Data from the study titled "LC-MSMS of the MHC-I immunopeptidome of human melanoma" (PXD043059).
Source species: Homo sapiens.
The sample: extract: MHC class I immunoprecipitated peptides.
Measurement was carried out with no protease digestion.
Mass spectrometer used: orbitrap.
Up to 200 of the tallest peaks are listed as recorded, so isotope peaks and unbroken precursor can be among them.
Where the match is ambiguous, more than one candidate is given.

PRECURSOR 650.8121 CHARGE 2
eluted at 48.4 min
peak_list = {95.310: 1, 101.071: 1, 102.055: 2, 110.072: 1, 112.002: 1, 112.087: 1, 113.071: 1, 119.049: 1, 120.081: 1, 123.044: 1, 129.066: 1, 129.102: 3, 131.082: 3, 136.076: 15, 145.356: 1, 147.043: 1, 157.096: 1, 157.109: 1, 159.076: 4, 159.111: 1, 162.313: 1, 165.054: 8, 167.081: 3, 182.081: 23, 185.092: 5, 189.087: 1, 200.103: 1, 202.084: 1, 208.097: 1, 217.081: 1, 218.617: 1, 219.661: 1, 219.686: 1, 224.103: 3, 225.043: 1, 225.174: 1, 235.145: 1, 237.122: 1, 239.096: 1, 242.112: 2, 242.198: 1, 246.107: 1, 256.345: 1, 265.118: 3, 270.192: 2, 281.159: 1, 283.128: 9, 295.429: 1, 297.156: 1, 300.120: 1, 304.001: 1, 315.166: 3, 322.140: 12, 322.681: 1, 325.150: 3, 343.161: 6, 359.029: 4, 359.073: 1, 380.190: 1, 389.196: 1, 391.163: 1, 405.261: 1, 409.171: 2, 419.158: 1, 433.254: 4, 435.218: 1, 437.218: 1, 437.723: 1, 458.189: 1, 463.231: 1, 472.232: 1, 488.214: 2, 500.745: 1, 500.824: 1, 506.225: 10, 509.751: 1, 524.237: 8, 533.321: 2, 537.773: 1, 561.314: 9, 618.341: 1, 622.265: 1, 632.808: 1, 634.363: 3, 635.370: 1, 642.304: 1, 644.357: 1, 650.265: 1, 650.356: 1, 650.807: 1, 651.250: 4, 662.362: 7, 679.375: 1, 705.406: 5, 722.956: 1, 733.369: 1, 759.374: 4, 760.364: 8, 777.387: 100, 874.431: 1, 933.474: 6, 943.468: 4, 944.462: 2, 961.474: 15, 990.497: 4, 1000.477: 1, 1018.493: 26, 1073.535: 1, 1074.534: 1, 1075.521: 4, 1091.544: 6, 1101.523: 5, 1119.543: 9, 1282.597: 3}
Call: RLYQTDPSGTY (confident)
Modifications: none; Calculated monoisotopic mass: 1299.6095 Da; Error: +0.1 ppm; Explained intensity: 82%; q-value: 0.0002; Neutral mass: 1299.610 Da
Peak assignments:
Q immonium: 101.071
R-NH3 immonium: 112.087
internal GT-CO: 131.082
Y immonium: 136.076
internal PS-CO: 157.096
internal GT: 159.076
internal PS-H2O: 167.081
y1: 182.081
internal PS: 185.092
internal TD-CO: 189.087
internal TD: 217.081
internal PSG-H2O: 224.103
internal PSG: 242.112
a2: 242.198
internal SGT: 246.107
y2-H2O: 265.118
b2: 270.192
y2: 283.128
internal DPS: 300.120
y3-H2O: 322.140
b5-H2O++: 322.681
internal PSGT: 343.161
b6-H2O++: 380.190
b6++: 389.196
a3: 405.261
y4-H2O: 409.171
b3: 433.254
b8-H2O++: 472.232
b9-H2O++: 500.745
y5-H2O: 506.225
b9++: 509.751
y5: 524.237
a4: 533.321
b4: 561.314
a5: 634.363
a5 iso1: 635.370
precursor-NH3++: 642.304
b5-H2O: 644.357
precursor++: 650.807
b5: 662.362
b6-H2O: 759.374
b6-NH3: 760.364
b6: 777.387
a8: 933.474
b8-H2O: 943.468
b8: 961.474
a9: 990.497
b9-H2O: 1000.477
b9: 1018.493
a10: 1091.544
b10-H2O: 1101.523
b10: 1119.543